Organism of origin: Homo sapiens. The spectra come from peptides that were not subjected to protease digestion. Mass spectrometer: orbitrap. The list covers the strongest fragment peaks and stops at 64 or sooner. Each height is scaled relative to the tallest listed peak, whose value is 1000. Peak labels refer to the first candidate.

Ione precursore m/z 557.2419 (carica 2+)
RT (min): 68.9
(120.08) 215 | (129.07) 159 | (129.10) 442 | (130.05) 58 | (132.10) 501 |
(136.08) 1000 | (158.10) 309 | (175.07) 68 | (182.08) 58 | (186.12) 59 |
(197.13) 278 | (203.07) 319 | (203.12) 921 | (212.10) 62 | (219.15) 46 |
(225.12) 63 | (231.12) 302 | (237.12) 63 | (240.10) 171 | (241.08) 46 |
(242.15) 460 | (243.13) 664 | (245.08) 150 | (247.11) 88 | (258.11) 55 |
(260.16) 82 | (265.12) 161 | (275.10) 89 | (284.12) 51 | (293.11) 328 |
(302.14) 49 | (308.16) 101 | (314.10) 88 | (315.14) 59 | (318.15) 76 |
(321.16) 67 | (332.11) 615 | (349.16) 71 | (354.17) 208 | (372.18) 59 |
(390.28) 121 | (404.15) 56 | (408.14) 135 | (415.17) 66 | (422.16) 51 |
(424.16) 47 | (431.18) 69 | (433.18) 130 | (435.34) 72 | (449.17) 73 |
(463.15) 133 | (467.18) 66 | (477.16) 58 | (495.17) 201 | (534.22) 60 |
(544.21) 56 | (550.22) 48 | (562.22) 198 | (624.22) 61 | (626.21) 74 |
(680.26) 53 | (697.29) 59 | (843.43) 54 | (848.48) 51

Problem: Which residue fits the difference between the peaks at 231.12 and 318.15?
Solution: Here the gap is 87.03, a match for serine (S) with its residue mass of 87.03.

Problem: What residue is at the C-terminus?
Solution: Residue: leucine or isoleucine (L/I).

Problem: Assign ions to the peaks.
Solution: 132.10 y1 +L, 260.16 y2 +Q, 231.12 b2 +MV, 318.15 b3 +S, 433.18 b4 +D, 562.22 b5 +E, 242.15 y2-H2O, 243.13 y2-NH3, 372.18 y3-NH3, 415.17 b4-H2O, 544.21 b5-H2O, 203.12 a2, 534.22 a5, 284.12 int(VSD-H2O), 302.14 int(VSD), 314.10 int(SDE-H2O), 332.11 int(SDE), 404.15 int(EYE-H2O), 408.14 int(DEY), 422.16 int(EYE), 431.18 int(VSDE), 495.17 int(SDEY), 550.22 int(EYEQ), 136.08 Y immonium

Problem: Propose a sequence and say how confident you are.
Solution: MVSDEYEQL (very strong, 99%)

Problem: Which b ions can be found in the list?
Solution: b2, b3, b4 and b5.